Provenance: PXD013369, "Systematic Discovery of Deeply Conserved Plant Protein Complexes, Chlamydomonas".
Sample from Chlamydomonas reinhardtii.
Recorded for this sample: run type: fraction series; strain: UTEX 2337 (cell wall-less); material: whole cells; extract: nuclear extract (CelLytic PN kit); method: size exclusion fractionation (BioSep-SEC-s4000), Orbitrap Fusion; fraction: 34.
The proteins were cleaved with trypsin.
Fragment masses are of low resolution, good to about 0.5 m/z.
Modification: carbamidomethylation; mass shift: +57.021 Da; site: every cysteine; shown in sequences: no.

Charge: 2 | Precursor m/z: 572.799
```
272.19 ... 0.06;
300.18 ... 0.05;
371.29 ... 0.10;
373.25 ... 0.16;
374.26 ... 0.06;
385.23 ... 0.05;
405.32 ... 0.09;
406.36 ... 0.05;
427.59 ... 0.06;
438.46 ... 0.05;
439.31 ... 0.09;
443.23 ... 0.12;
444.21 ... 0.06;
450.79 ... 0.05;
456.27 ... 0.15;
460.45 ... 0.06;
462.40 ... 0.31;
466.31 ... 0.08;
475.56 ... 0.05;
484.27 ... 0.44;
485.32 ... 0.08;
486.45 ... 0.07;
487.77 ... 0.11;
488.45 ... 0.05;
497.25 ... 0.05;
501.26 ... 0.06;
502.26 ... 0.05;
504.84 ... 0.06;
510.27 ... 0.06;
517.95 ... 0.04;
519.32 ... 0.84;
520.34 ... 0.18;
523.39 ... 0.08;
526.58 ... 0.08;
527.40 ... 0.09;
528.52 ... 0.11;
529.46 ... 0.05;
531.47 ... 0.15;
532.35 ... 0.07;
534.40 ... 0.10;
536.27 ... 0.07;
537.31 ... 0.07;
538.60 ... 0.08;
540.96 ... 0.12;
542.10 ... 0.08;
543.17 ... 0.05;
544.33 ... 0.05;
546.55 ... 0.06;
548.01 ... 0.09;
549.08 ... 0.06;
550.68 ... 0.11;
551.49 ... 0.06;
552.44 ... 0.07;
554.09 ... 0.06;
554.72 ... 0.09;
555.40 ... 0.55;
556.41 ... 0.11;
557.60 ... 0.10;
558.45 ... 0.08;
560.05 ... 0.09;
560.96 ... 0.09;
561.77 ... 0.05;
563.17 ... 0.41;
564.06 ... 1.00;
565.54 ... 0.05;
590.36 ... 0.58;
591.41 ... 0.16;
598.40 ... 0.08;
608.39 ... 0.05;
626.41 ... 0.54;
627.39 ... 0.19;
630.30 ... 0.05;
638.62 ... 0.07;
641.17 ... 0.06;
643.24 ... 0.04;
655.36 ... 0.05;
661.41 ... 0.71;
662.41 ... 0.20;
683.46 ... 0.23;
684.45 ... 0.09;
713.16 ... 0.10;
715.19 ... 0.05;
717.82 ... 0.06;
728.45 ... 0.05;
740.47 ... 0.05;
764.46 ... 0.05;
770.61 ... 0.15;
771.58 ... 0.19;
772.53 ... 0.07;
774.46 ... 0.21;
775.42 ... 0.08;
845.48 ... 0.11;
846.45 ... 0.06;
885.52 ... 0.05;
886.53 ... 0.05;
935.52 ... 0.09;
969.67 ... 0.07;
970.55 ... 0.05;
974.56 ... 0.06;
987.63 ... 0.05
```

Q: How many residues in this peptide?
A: A total of 12 residues.

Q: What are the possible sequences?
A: VAEALAAGGTER (confident, 99%)

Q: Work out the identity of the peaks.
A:
m/z 272.19: a_3
m/z 300.18: b_3
m/z 371.29: b_4
m/z 405.32: y_3
m/z 456.27: a_5
m/z 462.40: y_4
m/z 466.31: b_5-H2O
m/z 484.27: b_5
m/z 485.32: b_5 isotope
m/z 487.77: y_10²⁺
m/z 501.26: y_5-H2O
m/z 519.32: y_5
m/z 520.34: y_5 isotope
m/z 523.39: y_11²⁺
m/z 527.40: a_6
m/z 537.31: b_6-H2O
m/z 555.40: b_6
m/z 556.41: b_6 isotope
m/z 564.06: p-H2O²⁺
m/z 590.36: y_6
m/z 591.41: y_6 isotope
m/z 608.39: b_7-H2O
m/z 626.41: b_7
m/z 627.39: b_7 isotope
m/z 661.41: y_7
m/z 662.41: y_7 isotope
m/z 683.46: b_8
m/z 684.45: b_8 isotope
m/z 740.47: b_9
m/z 774.46: y_8
m/z 775.42: y_8 isotope
m/z 845.48: y_9
m/z 846.45: y_9 isotope
m/z 970.55: b_11
m/z 974.56: y_10

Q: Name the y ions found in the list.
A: y3, y4, y5, y6, y7, y8, y9, y10 and y11.